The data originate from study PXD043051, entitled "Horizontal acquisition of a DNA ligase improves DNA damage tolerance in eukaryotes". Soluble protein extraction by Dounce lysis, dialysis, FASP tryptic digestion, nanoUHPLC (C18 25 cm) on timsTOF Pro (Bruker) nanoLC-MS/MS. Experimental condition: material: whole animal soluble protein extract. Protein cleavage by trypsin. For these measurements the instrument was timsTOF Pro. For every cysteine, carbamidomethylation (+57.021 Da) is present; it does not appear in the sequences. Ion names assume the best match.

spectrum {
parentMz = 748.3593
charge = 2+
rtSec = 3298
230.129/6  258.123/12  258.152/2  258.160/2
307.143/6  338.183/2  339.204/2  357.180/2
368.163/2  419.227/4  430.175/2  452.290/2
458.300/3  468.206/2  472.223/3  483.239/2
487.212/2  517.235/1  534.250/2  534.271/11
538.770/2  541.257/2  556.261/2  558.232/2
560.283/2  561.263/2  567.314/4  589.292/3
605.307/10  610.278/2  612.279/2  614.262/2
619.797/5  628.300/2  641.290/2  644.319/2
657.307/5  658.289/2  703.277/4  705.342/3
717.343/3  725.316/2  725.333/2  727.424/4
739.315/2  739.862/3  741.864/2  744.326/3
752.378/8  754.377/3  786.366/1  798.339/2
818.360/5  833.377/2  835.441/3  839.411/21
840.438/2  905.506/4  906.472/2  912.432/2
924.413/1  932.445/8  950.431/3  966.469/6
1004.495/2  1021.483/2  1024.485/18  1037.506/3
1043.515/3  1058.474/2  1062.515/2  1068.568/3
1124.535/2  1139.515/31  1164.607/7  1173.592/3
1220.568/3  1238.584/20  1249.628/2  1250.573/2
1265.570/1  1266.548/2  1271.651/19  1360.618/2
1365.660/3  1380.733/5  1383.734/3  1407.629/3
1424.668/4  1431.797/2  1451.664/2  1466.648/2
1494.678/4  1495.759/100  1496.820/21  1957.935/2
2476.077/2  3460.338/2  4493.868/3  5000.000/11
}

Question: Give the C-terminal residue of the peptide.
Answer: That is lysine (K).

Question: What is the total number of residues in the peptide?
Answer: It has 13 residues.

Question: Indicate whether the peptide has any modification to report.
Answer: No.

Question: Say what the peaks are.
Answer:
y2: 307.143
y4: 534.271
y5: 605.307
y6: 752.378
y7: 839.411
y9: 1024.485
y10: 1139.515
y11: 1238.584
y11 2+: 619.797
y12: 1424.668
b2: 258.123
b4: 472.223
b6: 657.307
b7: 744.326
y4-NH3: 517.235
y8-NH3: 950.431
y10-H2O 2+: 561.263
y11-H2O: 1220.568
y12-NH3: 1407.629
b10-H2O: 1058.474
a2: 230.129

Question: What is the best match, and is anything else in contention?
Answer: AWVDGQSFANICK
P(correct): 0.99

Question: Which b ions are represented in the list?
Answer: b2, b4, b6 and b7.

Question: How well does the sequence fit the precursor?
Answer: The expected m/z is 748.3536, making the error +7.7 ppm.

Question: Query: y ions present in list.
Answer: y2, y4, y5, y6, y7, y9, y10, y11 and y12.